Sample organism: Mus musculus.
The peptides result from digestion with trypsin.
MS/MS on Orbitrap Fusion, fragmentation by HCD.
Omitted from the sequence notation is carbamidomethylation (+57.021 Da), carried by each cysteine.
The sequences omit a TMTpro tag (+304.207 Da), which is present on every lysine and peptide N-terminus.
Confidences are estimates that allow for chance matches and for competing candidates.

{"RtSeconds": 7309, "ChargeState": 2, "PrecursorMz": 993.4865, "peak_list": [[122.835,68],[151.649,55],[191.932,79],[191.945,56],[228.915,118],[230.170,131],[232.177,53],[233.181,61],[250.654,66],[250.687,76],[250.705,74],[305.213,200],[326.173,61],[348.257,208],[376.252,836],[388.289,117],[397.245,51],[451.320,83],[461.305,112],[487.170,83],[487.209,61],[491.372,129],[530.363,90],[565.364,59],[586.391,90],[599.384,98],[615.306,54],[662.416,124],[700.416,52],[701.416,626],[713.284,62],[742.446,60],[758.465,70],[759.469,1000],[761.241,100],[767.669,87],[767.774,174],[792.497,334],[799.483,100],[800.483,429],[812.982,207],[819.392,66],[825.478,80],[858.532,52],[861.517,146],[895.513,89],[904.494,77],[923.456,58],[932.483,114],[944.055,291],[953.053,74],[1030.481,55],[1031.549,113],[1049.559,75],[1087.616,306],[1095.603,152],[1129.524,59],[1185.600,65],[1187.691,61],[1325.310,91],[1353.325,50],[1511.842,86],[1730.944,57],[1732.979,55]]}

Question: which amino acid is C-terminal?
Lysine (K).

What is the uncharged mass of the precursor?
1984.958 Da = 2 × (m/z − 1.00728).

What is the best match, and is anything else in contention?
* GS[Phospho]S[Phospho]DGFIVPPNK 99%

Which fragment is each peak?
cleaved tag = 305.213, y1 = 451.320, y2 = 565.364, y3 = 662.416, b4-H3PO4 = 713.284, y4-NH3 = 742.446, y4 = 759.469, y5 = 858.532, b8-H3PO4 = 1129.524

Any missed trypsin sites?
Zero missed sites.

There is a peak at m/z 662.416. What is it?
What appears at m/z 662.416 is y3, namely the last 3 residues (PNK), charge 1+.

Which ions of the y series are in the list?
y1, y2, y3, y4 and y5.